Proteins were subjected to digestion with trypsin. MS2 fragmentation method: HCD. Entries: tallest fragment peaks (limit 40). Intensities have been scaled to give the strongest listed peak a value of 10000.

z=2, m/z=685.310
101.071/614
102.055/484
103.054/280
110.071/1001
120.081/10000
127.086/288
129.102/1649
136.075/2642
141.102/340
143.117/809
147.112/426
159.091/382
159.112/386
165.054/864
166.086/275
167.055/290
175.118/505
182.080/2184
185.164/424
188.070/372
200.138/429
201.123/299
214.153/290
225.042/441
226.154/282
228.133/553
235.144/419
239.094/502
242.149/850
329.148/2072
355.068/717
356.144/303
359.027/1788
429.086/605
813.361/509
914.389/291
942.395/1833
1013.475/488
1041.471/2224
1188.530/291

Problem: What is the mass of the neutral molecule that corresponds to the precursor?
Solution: 1368.605 Da, which is the difference m/z − 1.00728 multiplied by 2.

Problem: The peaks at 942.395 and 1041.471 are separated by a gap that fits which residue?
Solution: They sit 99.076 apart, and that matches valine (V) (residue mass 99.068).

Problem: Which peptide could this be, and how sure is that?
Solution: KPEEVDDEVFY [high]

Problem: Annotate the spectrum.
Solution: y1+ = 182.080, y2+ = 329.148, b2+ = 226.154, b7+ = 813.361, b8+ = 942.395, b9+ = 1041.471, b10+ = 1188.530, a9+ = 1013.475, int. PEE = 356.144, immonium E = 102.055, immonium F = 120.081, immonium Y = 136.075